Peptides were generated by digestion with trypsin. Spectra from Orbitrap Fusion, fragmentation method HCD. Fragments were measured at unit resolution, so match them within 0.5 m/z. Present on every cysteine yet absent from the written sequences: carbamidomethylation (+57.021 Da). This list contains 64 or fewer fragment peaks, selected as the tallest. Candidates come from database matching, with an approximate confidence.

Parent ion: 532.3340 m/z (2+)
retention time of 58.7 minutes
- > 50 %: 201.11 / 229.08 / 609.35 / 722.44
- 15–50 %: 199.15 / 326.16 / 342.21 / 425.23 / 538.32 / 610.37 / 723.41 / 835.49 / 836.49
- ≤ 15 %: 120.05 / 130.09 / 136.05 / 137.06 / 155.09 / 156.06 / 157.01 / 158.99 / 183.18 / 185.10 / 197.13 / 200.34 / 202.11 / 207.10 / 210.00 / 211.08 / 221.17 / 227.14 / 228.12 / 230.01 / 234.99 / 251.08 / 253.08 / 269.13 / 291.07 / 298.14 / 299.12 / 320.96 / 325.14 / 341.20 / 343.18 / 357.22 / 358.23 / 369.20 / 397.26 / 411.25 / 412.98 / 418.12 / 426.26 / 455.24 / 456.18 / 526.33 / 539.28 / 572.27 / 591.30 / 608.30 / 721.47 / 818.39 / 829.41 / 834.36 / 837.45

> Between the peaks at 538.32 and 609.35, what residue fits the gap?
Here the gap is 71.03, a match for alanine (A) with its residue mass of 71.04.

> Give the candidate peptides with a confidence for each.
DIIIALVGNK[Label:13C(6)15N(2)] [firm]

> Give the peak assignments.
ion	m/z
y1-18	137.06
y1	155.09
a2	201.11
b2-18	211.08
b2	229.08
y2-18	251.08
y2	269.13
y3	326.16
b3	342.21
y4	425.23
b4	455.24
b5	526.33
y5	538.32
y5 iso1	539.28
y6-18	591.30
y6	609.35
y6 iso1	610.37
y7	722.44
y7 iso1	723.41
y8	835.49
y8 iso1	836.49

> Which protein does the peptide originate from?
Vacuolar protein sorting-associated protein 21 (VPS21, P36017), residues 112 to 121.